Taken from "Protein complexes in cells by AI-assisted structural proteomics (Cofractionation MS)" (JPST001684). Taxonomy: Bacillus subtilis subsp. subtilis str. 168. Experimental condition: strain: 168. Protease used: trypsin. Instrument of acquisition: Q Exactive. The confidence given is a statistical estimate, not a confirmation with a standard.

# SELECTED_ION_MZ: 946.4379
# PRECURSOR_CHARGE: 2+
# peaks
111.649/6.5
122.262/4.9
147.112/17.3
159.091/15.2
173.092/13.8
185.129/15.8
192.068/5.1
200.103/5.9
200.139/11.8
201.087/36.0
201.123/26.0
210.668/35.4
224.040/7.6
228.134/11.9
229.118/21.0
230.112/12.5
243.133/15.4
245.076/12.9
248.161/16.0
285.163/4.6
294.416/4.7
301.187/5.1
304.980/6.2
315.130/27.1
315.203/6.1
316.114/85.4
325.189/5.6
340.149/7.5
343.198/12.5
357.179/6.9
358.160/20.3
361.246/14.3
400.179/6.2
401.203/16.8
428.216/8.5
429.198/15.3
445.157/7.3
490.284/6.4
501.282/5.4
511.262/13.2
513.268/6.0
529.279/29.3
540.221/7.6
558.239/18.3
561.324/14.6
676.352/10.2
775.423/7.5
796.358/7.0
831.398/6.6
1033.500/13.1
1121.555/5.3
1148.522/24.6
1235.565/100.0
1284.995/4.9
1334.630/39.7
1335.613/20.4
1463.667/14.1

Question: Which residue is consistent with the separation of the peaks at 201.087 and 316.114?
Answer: The gap is 115.027, which matches asparagine (N) with deamidation, residue mass 115.027.

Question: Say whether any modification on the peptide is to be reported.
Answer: Yes. Modification entry: deamidation on N3.

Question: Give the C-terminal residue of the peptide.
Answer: Lysine, i.e. K.

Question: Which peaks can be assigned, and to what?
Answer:
y11+: 1235.565
b3+: 316.114
y12+: 1334.630
b2+: 201.087
N(+0.98)L-CO internal: 201.123
y10+: 1148.522
N(+0.98)L internal: 229.118
EN(+0.98)L internal: 358.160
b5+: 558.239
y1+: 147.112
a4+: 401.203
y2+: 248.161
LE internal: 243.133
b4+: 429.198
y5+: 561.324
y3+: 361.246
y13+: 1463.667
a2+: 173.092
y9+: 1033.500
EN(+0.98) internal: 245.076
y6+: 676.352
b5-H2O+: 540.221
y7+: 775.423
EN(+0.98)L-H2O internal: 340.149
y4+: 490.284

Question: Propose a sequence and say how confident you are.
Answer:
* AEN(+0.98)LEVSDEEVDAELTK: 0.98

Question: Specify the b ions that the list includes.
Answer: b2, b3, b4 and b5.

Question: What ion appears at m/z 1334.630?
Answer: The peak at m/z 1334.630 belongs to y12+, i.e. the last 12 residues (VSDEEVDAELTK), charge 1+.